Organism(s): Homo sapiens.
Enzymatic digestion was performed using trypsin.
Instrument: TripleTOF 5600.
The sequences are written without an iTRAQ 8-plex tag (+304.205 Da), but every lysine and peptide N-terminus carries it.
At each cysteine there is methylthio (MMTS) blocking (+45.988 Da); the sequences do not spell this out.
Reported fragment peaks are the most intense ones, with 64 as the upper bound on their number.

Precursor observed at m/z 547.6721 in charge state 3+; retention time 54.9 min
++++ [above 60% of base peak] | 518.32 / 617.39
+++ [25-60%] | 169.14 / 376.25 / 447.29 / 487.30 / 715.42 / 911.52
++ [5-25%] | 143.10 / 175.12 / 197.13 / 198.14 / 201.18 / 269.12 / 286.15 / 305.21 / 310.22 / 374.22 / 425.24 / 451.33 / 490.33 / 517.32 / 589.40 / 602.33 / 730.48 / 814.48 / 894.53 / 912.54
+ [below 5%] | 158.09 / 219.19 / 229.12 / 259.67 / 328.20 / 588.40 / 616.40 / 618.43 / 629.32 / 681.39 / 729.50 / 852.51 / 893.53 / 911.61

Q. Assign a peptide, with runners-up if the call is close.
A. AAAVLPVLDLAQR
Match confidence: high, 99%

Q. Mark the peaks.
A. y1-NH3+ = 158.09, int. PV-CO = 169.14, y1+ = 175.12, int. PV = 197.13, int. LD = 229.12, y2-NH3+ = 286.15, intact tag = 305.21, int. VLP = 310.22, y3+ = 374.22, b1+ = 376.25, int. PVLD = 425.24, b2+ = 447.29, y4+ = 487.30, a3+ = 490.33, b3+ = 518.32, a4+ = 589.40, y5+ = 602.33, b4+ = 617.39, y6+ = 715.42, b5+ = 730.48, y7+ = 814.48, y8-H2O+ = 893.53, y8+ = 911.52

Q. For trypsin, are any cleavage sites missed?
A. It has none.

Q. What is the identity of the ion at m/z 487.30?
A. The peak at m/z 487.30 is y4+: the last 4 residues (LAQR), charge 1+.

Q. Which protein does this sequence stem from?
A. NADH dehydrogenase [ubiquinone] flavoprotein 2, mitochondrial (NDUFV2, P19404), residues 76 to 88.